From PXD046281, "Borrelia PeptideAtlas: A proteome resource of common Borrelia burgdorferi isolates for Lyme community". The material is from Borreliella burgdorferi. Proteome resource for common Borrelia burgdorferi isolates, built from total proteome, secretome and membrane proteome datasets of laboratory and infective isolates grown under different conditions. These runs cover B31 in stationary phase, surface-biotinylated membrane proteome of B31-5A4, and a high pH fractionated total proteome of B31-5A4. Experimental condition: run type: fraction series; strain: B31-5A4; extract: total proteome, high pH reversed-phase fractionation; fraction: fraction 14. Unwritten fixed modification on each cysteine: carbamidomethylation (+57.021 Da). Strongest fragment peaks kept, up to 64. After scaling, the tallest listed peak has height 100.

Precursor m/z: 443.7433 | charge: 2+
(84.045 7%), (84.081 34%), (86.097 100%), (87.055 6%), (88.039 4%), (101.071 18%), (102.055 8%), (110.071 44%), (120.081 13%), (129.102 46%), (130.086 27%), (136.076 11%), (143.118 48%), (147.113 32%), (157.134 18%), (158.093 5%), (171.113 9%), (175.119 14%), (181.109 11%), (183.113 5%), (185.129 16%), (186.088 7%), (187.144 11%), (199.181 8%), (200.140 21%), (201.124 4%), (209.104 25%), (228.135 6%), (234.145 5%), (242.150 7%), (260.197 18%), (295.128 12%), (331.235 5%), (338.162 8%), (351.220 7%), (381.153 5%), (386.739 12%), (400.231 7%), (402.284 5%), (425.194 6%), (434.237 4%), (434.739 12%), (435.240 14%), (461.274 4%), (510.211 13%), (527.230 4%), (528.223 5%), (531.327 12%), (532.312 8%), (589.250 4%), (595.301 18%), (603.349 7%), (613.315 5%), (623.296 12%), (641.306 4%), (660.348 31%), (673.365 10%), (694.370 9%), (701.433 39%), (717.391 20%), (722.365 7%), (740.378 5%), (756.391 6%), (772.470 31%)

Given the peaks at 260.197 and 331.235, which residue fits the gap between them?
Here the gap is 71.038, a match for alanine (A) with its residue mass of 71.037.

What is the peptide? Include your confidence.
KAY[Phospho]IAKI (99%)

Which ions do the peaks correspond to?
86.097 Imm-L/I; 84.081 Imm-K-17; 200.140 b2; 260.197 y2; 435.240 prec-17(2+); 434.739 prec-18(2+); 136.076 Imm-Y; 183.113 b2-17; 331.235 y3

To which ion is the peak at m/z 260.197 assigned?
m/z 260.197 is identified as y2, representing the last 2 residues (KI), charge 1+.